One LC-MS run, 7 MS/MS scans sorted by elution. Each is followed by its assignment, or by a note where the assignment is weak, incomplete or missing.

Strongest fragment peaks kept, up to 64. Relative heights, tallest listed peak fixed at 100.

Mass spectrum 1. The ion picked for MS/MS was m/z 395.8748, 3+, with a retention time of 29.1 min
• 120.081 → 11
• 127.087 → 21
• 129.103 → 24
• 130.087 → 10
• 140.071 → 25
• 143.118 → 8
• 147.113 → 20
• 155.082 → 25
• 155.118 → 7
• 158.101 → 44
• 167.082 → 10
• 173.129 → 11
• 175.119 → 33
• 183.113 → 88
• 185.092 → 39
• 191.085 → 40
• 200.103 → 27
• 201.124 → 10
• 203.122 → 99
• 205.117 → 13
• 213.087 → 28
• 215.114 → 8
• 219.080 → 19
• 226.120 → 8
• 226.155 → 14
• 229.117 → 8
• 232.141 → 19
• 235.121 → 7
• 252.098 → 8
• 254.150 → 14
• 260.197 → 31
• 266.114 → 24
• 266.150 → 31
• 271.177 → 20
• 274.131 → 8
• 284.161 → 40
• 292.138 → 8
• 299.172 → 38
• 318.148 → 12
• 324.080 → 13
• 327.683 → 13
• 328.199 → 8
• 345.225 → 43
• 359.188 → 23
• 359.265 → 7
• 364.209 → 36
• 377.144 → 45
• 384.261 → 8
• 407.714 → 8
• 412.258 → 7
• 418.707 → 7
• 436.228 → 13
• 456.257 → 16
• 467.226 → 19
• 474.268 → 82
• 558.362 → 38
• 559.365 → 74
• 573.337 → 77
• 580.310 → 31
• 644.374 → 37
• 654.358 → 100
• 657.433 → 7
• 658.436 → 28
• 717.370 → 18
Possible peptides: {"EALGPHIYER picked at isotope +1": "90%"}
Monoisotopic mass: 1183.5986 Da
Matched intensity: 9%
Peak identities: 175.119 y1, 580.310 y4, 359.188 y5²⁺, 467.226 y3, 717.370 y5, 436.228 y7²⁺, 407.714 y6²⁺

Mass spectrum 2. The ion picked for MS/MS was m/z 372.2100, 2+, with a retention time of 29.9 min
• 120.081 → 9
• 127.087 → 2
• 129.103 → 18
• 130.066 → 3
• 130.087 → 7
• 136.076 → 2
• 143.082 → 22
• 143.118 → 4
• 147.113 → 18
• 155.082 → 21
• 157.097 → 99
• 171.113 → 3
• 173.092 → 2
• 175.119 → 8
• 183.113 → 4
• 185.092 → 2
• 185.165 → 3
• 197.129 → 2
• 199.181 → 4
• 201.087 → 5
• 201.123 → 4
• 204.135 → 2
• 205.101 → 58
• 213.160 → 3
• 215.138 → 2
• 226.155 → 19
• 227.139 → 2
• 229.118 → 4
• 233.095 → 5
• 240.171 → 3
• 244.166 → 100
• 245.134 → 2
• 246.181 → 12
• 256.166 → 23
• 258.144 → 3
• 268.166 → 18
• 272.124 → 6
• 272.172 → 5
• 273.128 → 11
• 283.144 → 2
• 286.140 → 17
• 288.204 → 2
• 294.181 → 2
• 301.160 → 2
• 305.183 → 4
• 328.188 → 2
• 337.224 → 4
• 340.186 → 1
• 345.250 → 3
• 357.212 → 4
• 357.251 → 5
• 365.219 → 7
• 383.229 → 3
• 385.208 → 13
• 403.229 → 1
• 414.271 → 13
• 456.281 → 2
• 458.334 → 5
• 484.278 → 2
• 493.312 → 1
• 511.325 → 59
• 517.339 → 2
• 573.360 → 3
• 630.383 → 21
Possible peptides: {"TMPGLPK": "99%"}
Monoisotopic mass: 742.4047 Da
Matched intensity: 55%
Peak identities: 244.166 y2, 511.325 y5, 205.101 a2, 256.166 y5²⁺, 155.082 internal PG, 226.155 y2-H2O, 129.103 y1-H2O, 147.113 y1, 268.166 internal PGL, 414.271 y4, 130.087 y1-NH3, 365.219 internal PGLP, 233.095 b2, 357.251 y3, 143.118 internal GL-CO, 171.113 internal GL, 127.087 internal PG-CO, 227.139 y2-NH3

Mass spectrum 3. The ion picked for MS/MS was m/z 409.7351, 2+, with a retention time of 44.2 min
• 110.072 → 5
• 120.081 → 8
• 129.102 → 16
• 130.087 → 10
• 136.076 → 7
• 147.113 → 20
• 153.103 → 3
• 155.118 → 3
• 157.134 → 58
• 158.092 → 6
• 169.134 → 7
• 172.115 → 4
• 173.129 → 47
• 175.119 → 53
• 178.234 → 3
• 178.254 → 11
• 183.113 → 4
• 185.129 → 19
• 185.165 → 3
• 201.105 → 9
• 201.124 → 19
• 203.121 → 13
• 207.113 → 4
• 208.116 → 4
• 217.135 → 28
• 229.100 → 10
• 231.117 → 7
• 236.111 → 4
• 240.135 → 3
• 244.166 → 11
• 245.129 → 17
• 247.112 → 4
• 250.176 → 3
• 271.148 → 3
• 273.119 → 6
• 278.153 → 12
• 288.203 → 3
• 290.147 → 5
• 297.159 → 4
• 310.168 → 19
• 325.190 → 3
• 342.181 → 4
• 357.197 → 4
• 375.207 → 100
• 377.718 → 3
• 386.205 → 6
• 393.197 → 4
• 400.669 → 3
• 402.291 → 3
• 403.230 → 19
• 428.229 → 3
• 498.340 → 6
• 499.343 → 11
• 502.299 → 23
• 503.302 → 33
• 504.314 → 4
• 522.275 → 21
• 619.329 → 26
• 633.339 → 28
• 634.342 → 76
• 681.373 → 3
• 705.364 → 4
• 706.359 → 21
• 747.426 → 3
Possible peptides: {"ALMVLDR picked at isotope +1": "99%"}
Monoisotopic mass: 816.4528 Da
Matched intensity: 37%
Peak identities: 634.342 y5+i, 157.134 a2, 175.119 y1, 503.302 y4+i, 633.339 y5, 502.299 y4, 185.129 b2, 403.230 y3, 273.119 y2-NH3, 158.092 y1-NH3, 386.205 y3-NH3, 290.147 y2

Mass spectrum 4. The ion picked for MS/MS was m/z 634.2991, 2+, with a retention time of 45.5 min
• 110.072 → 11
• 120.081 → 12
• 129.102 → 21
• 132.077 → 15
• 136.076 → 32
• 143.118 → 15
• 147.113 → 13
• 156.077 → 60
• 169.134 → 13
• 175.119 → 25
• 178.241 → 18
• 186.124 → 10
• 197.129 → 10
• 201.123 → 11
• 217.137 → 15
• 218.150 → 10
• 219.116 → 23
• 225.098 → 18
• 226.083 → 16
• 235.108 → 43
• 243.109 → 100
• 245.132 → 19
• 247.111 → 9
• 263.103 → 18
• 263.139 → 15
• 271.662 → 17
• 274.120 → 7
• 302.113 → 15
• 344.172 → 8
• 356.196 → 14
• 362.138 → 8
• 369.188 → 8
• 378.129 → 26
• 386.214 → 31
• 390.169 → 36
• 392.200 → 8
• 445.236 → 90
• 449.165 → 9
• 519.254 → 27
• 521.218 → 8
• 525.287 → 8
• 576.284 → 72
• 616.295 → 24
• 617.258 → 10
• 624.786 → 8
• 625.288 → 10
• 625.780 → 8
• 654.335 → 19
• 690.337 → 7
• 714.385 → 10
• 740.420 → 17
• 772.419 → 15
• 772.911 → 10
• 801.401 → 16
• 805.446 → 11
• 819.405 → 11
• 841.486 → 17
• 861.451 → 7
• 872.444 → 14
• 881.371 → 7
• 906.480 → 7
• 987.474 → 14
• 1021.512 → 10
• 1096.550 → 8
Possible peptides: {"DFDAFERPGGR picked at isotope +1": "99%"}
Monoisotopic mass: 1265.5789 Da
Matched intensity: 36%
Peak identities: 445.236 y8²⁺, 576.284 y10²⁺, 235.108 a2, 386.214 y4, 378.129 b3, 175.119 y1, 654.335 y6-NH3, 263.103 b2, 271.662 y5²⁺, 801.401 y7-NH3, 872.444 y8-NH3, 120.081 imm F, 625.288 precursor-NH3²⁺, 449.165 b4, 624.786 precursor-H2O²⁺, 525.287 y5-NH3, 369.188 y4-NH3, 881.371 b7

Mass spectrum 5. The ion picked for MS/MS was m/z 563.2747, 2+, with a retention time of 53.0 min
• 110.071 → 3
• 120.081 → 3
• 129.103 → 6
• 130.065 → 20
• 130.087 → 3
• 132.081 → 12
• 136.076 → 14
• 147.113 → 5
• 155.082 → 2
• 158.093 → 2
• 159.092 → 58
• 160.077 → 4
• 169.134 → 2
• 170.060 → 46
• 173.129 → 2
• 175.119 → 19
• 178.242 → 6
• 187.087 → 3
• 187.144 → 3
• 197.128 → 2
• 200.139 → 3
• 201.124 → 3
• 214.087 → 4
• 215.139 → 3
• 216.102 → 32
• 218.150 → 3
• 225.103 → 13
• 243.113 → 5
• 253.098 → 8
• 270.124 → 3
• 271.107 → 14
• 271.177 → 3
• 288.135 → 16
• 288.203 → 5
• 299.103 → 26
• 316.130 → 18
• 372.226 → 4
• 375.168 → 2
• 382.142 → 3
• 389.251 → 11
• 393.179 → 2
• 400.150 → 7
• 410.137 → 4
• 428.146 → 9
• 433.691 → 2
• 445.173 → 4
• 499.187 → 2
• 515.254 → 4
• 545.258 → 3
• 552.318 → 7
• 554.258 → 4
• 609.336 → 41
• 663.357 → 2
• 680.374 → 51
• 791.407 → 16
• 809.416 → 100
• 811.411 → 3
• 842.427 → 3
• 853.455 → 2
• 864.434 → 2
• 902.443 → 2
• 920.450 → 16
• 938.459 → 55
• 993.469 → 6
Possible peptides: {"WEEAGYTLR picked at isotope +1": "99%"}
Monoisotopic mass: 1123.5298 Da
Matched intensity: 61%
Peak identities: 809.416 y7, 159.092 imm W, 938.459 y8, 680.374 y6, 609.336 y5, 175.119 y1, 316.130 b2, 288.135 a2, 920.450 y8-H2O, 791.407 y7-H2O, 136.076 imm Y, 389.251 y3, 552.318 y4, 288.203 y2, 445.173 b3, 372.226 y3-NH3, 554.258 precursor-NH3²⁺, 187.144 internal TL-CO, 271.177 y2-NH3, 215.139 internal TL, 158.093 y1-NH3, 197.128 internal TL-H2O, 393.179 internal AGYT

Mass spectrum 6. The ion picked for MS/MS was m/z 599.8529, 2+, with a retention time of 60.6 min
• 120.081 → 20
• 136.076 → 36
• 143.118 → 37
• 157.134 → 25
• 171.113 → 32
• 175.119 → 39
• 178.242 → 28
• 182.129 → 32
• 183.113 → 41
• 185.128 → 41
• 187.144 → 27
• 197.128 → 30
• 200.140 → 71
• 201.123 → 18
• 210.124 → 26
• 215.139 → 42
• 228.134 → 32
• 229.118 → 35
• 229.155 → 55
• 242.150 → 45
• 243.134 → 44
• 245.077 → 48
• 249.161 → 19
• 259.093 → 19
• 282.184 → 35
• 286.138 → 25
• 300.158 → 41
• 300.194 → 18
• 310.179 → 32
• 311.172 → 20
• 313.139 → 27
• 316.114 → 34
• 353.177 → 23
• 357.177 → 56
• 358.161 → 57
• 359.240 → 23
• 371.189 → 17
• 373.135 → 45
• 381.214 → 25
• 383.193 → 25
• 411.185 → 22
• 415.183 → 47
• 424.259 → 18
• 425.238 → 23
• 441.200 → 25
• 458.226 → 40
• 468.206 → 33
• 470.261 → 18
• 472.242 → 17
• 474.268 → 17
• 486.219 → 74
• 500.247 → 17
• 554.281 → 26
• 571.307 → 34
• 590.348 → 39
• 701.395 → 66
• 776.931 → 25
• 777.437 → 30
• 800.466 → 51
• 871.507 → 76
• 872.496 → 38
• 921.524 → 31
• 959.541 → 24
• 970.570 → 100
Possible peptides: {"QVVAVNIDLAR picked at isotope +1": "99%"}
Monoisotopic mass: 1196.6877 Da
Matched intensity: 28%
Protein's organism: Moorella thermoacetica
Peak identities: 970.570 y9, 871.507 y8, 200.140 a2, 701.395 y6, 800.466 y7, 300.158 internal DLA, 590.348 precursor-H2O²⁺, 175.119 y1, 310.179 b3-NH3, 228.134 b2, 210.124 b2-H2O, 381.214 b4-NH3, 359.240 y3, 474.268 y4

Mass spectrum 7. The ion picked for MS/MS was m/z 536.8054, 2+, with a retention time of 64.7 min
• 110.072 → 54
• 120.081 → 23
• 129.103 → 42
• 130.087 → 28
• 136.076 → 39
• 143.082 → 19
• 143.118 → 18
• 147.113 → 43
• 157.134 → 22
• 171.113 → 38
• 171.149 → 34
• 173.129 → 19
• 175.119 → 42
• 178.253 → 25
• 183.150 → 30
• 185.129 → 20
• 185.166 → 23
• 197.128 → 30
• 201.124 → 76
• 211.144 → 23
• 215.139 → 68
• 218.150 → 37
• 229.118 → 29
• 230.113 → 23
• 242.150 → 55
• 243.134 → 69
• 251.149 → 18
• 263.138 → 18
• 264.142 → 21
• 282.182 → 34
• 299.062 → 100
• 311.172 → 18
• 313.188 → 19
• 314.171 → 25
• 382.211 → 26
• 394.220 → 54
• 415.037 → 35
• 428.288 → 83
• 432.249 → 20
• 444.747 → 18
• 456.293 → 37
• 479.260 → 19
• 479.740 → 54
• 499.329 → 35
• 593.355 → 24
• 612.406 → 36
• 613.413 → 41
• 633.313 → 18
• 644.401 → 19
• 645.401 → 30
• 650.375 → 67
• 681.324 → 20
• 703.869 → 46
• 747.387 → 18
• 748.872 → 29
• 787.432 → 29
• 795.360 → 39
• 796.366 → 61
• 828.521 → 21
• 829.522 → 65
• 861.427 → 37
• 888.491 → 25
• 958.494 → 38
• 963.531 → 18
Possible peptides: {"AAVASVAAATQL": "65%"}
Peak identities: 243.134 y2-NH3, 242.150 b3, 382.211 b5-H2O, 432.249 y4, 143.082 b2, 313.188 b4

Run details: Derived from Moorella thermoacetica ATCC 39073. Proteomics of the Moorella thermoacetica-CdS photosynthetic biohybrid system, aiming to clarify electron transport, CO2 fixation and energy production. Sample details: strain: ATCC 39073. The enzyme used for digestion was trypsin. Fragmentation by HCD; spectra measured on Orbitrap Fusion Lumos.